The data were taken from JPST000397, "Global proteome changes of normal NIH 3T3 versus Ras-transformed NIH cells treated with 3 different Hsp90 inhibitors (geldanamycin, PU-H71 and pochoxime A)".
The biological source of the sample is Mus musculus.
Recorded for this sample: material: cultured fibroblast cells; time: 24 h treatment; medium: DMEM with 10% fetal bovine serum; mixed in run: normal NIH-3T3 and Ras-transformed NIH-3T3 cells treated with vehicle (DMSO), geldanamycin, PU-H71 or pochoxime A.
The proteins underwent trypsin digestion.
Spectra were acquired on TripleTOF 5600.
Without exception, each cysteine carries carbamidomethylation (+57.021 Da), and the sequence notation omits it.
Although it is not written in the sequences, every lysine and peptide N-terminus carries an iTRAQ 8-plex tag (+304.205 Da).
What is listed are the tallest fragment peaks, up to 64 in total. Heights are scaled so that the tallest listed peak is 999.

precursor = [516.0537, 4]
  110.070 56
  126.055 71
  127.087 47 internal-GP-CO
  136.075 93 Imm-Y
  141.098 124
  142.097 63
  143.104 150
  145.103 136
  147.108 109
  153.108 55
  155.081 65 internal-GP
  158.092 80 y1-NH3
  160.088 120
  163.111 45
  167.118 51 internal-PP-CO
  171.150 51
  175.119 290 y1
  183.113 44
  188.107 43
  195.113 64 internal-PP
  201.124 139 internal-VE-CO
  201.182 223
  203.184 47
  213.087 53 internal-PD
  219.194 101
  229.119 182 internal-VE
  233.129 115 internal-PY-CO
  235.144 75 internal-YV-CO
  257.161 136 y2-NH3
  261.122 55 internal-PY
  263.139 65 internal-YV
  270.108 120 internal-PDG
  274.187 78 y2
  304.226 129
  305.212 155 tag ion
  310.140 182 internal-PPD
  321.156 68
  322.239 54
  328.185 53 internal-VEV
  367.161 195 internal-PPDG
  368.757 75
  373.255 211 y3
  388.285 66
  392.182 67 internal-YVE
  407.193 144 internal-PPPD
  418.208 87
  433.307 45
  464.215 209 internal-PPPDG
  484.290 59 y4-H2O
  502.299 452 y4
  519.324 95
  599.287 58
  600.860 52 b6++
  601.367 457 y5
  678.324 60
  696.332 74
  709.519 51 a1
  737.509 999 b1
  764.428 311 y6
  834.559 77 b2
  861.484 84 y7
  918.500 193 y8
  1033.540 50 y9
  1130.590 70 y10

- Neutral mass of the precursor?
  2060.186 Da, from (m/z − 1.00728) × 4.

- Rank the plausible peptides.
  KPPPDGPYVEVVR, 99%